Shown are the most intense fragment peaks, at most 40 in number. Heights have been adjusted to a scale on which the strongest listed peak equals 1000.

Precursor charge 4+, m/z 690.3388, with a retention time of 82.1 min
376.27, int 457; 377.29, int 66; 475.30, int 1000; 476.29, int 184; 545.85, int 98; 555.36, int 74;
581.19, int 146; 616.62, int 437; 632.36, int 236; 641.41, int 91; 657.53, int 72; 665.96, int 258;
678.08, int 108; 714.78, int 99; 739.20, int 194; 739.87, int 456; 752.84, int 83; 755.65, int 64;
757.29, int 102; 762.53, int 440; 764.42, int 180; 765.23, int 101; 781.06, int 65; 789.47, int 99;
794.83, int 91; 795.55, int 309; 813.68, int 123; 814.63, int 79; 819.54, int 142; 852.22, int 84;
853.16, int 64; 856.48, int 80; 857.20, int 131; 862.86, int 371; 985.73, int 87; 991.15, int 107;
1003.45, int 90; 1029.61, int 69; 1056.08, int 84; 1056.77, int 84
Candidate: [Acetyl]-MEDYQAAEETAFVVDEVSNIVK[TMT6plex]
Confidence: 0.90
Alternative assignments: nothing close
Mods: acetylation on the N-terminus and a TMT 6/10/11-plex tag on K22
Elemental formula: C118[13C]4H189N26[15N]O43S
Monoisotopic mass: 2757.3258 Da
Intensity explained: 54%
Bonds covered: 8 of 21
Species: Homo sapiens
Precursor neutral mass: 2757.326 Da
Residues whose order the peaks leave open: M1-Y4, Q5-E9, T10-A11, V14-V17, S18-I20
Peak identities: 376.27 -> y1, 377.29 -> y1 isotope, 475.30 -> y2, 476.29 -> y2 isotope, 555.36 -> b9++, 581.19 -> b4, 616.62 -> y9++, 632.36 -> b11-H2O++, 641.41 -> b11++, 665.96 -> y10++, 714.78 -> b12++, 739.87 -> y11++, 764.42 -> b13++, 789.47 -> y5, 985.73 -> b17++

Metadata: Derived from Homo sapiens. Lysates reduced (TCEP), alkylated (iodoacetamide), SP3 on-bead Lys-C/trypsin digestion, TMT labelling, pooling, high-pH reversed-phase fractionation into 24 fractions; LC-MS/MS with FAIMS on Orbitrap Fusion. Sample conditions: material: cell line lysate. The peptides come from proteins digested with trypsin. Acquisition details: instrument Orbitrap Fusion, fragmentation CID. Low-resolution MS/MS; allow 0.5 m/z on fragment masses.